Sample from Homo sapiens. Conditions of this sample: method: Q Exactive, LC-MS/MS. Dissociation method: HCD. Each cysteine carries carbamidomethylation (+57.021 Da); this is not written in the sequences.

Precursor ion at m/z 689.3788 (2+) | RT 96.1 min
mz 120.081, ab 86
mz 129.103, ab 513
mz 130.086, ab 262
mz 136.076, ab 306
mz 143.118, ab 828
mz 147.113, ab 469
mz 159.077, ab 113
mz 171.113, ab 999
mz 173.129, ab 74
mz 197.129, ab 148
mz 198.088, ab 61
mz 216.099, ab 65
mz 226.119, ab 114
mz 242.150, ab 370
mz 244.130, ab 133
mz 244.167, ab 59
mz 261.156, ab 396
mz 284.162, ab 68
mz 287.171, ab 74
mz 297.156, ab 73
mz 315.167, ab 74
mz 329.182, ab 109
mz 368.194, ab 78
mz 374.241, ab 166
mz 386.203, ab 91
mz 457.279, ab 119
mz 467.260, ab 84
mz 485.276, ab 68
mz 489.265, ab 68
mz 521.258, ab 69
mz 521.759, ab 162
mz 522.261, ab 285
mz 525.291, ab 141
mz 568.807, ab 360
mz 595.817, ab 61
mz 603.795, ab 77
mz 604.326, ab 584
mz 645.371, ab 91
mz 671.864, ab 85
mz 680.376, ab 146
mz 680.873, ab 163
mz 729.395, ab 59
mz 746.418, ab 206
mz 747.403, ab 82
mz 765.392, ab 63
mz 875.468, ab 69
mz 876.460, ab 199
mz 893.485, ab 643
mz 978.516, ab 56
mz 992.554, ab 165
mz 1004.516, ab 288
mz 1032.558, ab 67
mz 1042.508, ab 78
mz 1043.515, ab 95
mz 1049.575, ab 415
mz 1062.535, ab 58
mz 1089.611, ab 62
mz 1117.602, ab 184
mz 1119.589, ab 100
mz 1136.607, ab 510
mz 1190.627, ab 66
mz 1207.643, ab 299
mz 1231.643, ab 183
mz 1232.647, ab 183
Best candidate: GLASGVFTRDINK, secure
Modifications: none; Chemical formula: C60H100N18O19; Theoretical neutral mass: 1376.7412 Da; Mass error: +1.3 ppm; Matched intensity: 83%; Bond coverage: 11 of 12; Neutral mass: 1376.743 Da
What each peak is:
mz,ion
120.08,imm F
129.10,y1-H2O
130.09,y1-NH3
143.12,a2
147.11,y1
159.08,internal AS
171.11,b2
198.09,internal ASG-H2O
216.10,internal ASG
242.15,b3
244.13,y2-NH3
261.16,y2
315.17,internal ASGV
329.18,b4
368.19,b5-H2O
374.24,y3
386.20,b5
457.28,a6
467.26,b6-H2O
485.28,b6
489.27,y4
525.29,y9(2+)
568.81,y10(2+)
595.82,y11-NH3(2+)
604.33,y11(2+)
645.37,y5
680.38,parent-H2O(2+)
680.87,parent-H2O(2+) iso1
729.40,y6-NH3
746.42,y6
875.47,y7-H2O
876.46,y7-NH3
893.49,y7
992.55,y8
1004.52,b10
1049.58,y9
1089.61,a11
1117.60,b11
1119.59,y10-NH3
1136.61,y10
1190.63,y11-NH3
1207.64,y11
1231.64,b12
1232.65,b12 iso1